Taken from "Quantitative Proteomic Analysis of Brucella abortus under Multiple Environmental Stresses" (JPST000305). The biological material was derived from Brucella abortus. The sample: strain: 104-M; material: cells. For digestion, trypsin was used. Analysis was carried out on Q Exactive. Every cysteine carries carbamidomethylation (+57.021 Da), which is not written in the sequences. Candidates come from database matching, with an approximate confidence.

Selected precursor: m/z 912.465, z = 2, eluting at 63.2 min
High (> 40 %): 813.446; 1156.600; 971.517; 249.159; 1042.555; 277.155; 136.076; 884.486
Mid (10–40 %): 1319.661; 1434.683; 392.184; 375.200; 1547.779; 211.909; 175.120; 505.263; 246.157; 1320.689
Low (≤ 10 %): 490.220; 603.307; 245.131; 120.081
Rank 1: LYLDYNASAPLLDEAR
Conf.: 0.99
Modifications: none
Elemental formula: C82H126N20O27
Matched intensity: 95%
Bonds covered: 13 of 15
Protein's organism: Brucella abortus
Neutral mass: 1822.915 Da
Order not fixed by the main ion series: L1-Y2, P10-L11
Fragment ions: y7 at 813.446, y11 at 1156.600, y9 at 971.517, a2 at 249.159, y10 at 1042.555, b2 at 277.155, Imm-Y at 136.076, y8 at 884.486, y12 at 1319.661, y13 at 1434.683, internal YLD at 392.184, y3 at 375.200, y14 at 1547.779, y1 at 175.120, b4 at 505.263, y2 at 246.157, y4 at 490.220, y5 at 603.307